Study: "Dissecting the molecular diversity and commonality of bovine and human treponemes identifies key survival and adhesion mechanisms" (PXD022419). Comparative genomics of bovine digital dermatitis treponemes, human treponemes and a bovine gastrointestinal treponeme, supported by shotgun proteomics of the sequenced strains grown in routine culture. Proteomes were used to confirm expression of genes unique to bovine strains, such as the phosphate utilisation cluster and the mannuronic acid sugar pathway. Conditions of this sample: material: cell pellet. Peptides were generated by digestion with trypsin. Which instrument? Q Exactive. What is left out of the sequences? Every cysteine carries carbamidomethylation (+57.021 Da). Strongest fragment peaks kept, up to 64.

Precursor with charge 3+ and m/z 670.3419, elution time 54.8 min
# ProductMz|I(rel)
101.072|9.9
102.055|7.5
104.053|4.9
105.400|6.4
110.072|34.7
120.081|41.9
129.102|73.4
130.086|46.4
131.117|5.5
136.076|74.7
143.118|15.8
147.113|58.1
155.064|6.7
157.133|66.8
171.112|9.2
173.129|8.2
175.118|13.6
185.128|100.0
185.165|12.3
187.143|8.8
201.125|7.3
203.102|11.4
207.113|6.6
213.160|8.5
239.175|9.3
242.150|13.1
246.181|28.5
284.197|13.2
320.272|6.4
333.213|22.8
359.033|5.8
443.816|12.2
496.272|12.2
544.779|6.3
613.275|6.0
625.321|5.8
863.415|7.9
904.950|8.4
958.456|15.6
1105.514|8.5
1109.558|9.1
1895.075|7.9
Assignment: IAVLQQNHFAFDEYSVK
How sure: high, 99%
PTMs: none
Elemental formula: C93H137N23O27
Monoisotopic mass: 2008.0054 Da
Backbone bonds with an ion: 9 of 16
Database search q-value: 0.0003
Peak identities:
147.113: y(1)
246.181: y(2)
333.213: y(3)
496.272: y(4)
625.321: y(5)
958.456: y(8)
1105.514: y(9)
863.415: y(14)++
185.128: b(2)
284.197: b(3)
129.102: y(1)-H2O
130.086: y(1)-NH3
613.275: y(10)-NH3++
157.133: a(2)
143.118: internal AV-CO
171.112: internal AV
185.165: internal VL-CO
213.160: internal VL
242.150: internal LQ
101.072: Imm-Q
102.055: Imm-E
110.072: Imm-H
120.081: Imm-F
136.076: Imm-Y